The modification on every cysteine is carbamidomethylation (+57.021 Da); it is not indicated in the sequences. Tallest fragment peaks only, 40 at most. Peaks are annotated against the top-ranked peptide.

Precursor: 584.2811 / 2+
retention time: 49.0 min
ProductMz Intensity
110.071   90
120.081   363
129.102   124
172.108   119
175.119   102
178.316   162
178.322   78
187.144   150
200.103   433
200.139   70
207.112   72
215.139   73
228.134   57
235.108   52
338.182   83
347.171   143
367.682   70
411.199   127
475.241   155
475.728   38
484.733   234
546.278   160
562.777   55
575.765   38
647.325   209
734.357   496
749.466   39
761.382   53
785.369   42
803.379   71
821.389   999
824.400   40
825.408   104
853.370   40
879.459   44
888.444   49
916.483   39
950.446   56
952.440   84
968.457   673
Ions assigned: 175.12 y1; 338.18 y2; 475.24 y3; 546.28 y4; 647.33 y5; 734.36 y6; 367.68 y6++; 821.39 y7; 411.20 y7++; 968.46 y8; 484.73 y8++; 200.10 b2; 347.17 b3; 803.38 y7-H2O; 950.45 y8-H2O; 475.73 y8-H2O++; 172.11 a2; 575.77 precursor-NH3++; 207.11 int(FS-CO); 235.11 int(FS); 110.07 imm. H; 120.08 imm. F
What it could be:
1. (carb)-GVFSSTAHYR [85%]
Mods: carbamylation on the N-terminus | Molecular formula: C51H74N16O16 | Calculated mass: 1166.5469 Da | Error: +0.7 ppm | Share of listed intensity explained: 79% | Cleavages seen: 8 of 9 | Precursor neutral mass: 1166.548 Da | Stretches of unproven order: G1-V2

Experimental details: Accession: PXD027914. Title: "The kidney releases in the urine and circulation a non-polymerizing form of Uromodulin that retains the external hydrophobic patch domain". Recorded for this sample: organism: Homo sapiens; method: Orbitrap Fusion Lumos, trypsin digest, EThcD. enzyme=trypsin. These are HCD spectra.